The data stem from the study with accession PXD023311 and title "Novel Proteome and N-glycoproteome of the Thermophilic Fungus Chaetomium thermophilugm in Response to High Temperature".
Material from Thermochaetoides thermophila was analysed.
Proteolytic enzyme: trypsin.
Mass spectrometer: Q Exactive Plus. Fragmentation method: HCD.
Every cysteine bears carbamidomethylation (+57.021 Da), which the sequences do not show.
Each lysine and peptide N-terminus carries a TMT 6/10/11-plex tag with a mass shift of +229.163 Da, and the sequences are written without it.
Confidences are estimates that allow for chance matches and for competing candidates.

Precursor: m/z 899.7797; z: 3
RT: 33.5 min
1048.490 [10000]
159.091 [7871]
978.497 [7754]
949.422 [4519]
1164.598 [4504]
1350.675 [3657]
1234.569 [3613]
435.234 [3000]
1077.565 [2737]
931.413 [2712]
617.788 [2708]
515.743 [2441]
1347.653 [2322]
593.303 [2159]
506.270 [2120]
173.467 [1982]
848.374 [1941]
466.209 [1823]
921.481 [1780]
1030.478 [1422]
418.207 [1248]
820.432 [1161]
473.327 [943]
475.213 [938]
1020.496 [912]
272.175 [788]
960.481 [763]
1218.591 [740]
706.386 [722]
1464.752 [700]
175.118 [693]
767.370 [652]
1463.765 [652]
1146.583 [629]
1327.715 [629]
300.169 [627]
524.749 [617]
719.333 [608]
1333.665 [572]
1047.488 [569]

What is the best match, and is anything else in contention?
1. NNCTETVWLWSVGTNISAPYR [near certain, 99%]

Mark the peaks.
* 175.118 = y1
* 435.234 = y3
* 506.270 = y4
* 593.303 = y5
* 706.386 = y6
* 820.432 = y7
* 921.481 = y8
* 978.497 = y9
* 1077.565 = y10
* 1164.598 = y11
* 1350.675 = y12
* 1463.765 = y13
* 719.333 = b4
* 848.374 = b5
* 949.422 = b6
* 1048.490 = b7
* 1234.569 = b8
* 1347.653 = b9
* 418.207 = y3-NH3
* 960.481 = y9-H2O
* 1146.583 = y11-H2O
* 931.413 = b6-H2O
* 1030.478 = b7-H2O
* 1020.496 = a7
* 272.175 = internal WL-CO
* 300.169 = internal WL
* 159.091 = Imm-W

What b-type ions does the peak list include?
b4, b5, b6, b7, b8 and b9.

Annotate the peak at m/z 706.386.
Ion y6 is the peak at m/z 706.386: the last 6 residues (ISAPYR), charge 1+.

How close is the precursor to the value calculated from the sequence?
The mass error is -1.7 ppm, as the calculated m/z is 899.7813.

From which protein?
Bys1 family protein (CTHT_0027570, G0S763, Chaetomium thermophilum), residues 27 to 47.